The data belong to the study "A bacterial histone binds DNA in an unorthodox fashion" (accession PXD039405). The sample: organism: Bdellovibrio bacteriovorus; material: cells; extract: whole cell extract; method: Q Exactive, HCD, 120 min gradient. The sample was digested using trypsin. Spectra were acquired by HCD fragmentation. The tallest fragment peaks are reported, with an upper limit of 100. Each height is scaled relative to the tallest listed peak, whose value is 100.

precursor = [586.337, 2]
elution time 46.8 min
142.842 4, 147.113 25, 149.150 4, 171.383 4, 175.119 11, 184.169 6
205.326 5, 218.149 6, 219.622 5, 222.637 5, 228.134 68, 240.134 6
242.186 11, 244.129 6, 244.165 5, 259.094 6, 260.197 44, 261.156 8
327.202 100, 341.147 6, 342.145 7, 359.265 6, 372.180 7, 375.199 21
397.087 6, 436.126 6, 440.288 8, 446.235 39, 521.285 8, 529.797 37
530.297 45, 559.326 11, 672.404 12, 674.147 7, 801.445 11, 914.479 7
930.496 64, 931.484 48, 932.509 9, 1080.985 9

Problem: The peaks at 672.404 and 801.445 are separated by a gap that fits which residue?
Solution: Gap: 129.041 | Match: glutamate (E) | Residue mass: 129.043

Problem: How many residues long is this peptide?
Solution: The peptide has 10 residues.

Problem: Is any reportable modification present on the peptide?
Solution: Modifications to report: none.

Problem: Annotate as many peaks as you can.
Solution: y1 +K at 147.113 | y2 +N at 261.156 | y3 +N at 375.199 | y4 +A at 446.235 | y5 +I at 559.326 | y6 +L at 672.404 | y7 +E at 801.445 | y8 +E at 930.496 | y9++ +K at 529.797 | b2 +IK at 242.186 | y2-NH3 at 244.129 | y9-NH3++ at 521.285 | y9++ M+1 at 530.297

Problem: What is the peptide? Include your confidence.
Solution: IKEELIANNK
Est. probability: 0.99
Lower-ranked matches: none

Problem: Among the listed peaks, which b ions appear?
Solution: b2.

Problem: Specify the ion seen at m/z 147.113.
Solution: m/z 147.113, ion y1, the last residue (K), charge 1+.

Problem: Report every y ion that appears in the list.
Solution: y1, y2, y3, y4, y5, y6, y7, y8 and y9.